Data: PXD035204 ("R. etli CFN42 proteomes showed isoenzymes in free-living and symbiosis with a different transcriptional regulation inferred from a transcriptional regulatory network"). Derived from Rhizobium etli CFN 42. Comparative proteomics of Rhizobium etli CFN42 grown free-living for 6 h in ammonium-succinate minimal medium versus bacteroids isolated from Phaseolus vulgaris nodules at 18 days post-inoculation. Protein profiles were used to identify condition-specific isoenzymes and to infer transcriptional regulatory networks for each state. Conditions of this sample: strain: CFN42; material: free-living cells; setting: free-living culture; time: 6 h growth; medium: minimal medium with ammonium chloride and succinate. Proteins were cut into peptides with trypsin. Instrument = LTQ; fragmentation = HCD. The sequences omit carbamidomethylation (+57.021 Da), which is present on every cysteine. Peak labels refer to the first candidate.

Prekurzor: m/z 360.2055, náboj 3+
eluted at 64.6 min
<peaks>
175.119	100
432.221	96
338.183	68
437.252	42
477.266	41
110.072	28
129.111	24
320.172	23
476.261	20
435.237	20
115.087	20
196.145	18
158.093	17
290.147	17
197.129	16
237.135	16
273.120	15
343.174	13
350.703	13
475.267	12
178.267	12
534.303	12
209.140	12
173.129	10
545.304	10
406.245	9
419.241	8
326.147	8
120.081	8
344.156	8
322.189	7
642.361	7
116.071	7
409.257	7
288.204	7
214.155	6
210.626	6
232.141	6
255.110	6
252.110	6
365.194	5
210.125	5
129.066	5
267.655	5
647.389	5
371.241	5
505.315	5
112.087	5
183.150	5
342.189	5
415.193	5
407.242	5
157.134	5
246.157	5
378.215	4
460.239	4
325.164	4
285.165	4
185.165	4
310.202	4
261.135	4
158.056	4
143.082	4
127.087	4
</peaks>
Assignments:
110.07: immonium H
112.09: immonium R-NH3
115.09: internal AA-CO
143.08: internal AA
158.09: y(1)-NH3
173.13: a(2)
175.12: y(1)
197.13: internal VP
209.14: internal HV-CO
210.13: b(4)-H2O²⁺
237.14: internal HV
267.66: b(5)²⁺
273.12: y(2)-NH3
290.15: y(2)
320.17: b(3)-H2O
338.18: b(3)
343.17: y(3)-H2O
344.16: y(3)-NH3
409.26: a(4)
415.19: y(4)-NH3
419.24: b(4)-H2O
432.22: y(4)
437.25: b(4)
534.30: b(5)
545.30: y(5)
642.36: y(6)
647.39: b(6)
Potential peptides: {"SIHVPLAADR": "firm, 99%"}
PTMs: none | Chemical formula: C47H79N15O14 | Matched intensity: 64% | Bonds covered: 6 of 9 | Taxon: Rhizobium etli | Precursor neutral mass: 1077.595 Da | Residues the ladder does not order: S1-H3